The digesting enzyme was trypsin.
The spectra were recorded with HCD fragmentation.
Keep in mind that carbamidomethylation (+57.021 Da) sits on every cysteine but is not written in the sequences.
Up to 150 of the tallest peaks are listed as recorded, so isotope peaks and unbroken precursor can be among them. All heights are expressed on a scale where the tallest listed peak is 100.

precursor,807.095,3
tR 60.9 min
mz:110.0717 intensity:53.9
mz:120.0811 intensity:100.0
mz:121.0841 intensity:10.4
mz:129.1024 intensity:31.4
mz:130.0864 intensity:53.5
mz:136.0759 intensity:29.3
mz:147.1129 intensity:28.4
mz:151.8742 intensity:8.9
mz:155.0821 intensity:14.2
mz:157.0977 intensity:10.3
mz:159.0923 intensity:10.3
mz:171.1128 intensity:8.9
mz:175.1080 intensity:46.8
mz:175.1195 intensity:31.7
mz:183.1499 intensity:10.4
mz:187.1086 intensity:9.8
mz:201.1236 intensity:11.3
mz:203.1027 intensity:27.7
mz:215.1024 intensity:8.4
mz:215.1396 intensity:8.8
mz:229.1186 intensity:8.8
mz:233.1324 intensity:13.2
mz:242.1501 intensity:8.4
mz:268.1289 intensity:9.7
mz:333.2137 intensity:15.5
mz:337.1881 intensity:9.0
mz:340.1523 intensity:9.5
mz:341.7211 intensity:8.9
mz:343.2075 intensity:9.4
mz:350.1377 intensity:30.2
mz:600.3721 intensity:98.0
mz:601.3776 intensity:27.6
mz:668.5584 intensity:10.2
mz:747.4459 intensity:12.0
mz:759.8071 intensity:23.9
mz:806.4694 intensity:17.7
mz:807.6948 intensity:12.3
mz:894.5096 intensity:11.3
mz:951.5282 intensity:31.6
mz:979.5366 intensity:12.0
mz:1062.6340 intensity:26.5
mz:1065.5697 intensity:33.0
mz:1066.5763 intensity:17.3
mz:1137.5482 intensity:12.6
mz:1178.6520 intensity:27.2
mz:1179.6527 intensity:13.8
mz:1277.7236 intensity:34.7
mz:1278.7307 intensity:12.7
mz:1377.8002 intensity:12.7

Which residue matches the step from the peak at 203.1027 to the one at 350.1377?
Difference 147.0350, in line with methionine (M) with oxidation (residue mass 147.0354).

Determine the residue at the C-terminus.
Lysine [K].

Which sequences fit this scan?
1. TTM(+15.99)LQDSIHVVINGFFPGISVK: 99%

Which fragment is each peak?
147.1129 [y1]; 333.2137 [y3]; 600.3721 [y6]; 747.4459 [y7]; 894.5096 [y8]; 951.5282 [y9]; 1065.5697 [y10]; 1178.6520 [y11]; 1277.7236 [y12]; 203.1027 [b2]; 350.1377 [b3]; 129.1024 [y1-H2O]; 130.0864 [y1-NH3]; 215.1396 [y4-NH3(2+)]; 175.1080 [a2]; 155.0821 [int(PG)]; 171.1128 [int(GI)]; 187.1086 [int(SV)]; 201.1236 [int(SI)]; 242.1501 [int(LQ)]; 110.0717 [imm(H)]; 120.0811 [imm(F)]; 121.0841 [imm(F)+i]; 601.3776 [y6+i]; 1066.5763 [y10+i]; 1179.6527 [y11+i]; 1278.7307 [y12+i]

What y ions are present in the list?
y1, y3, y6, y7, y8, y9, y10, y11 and y12.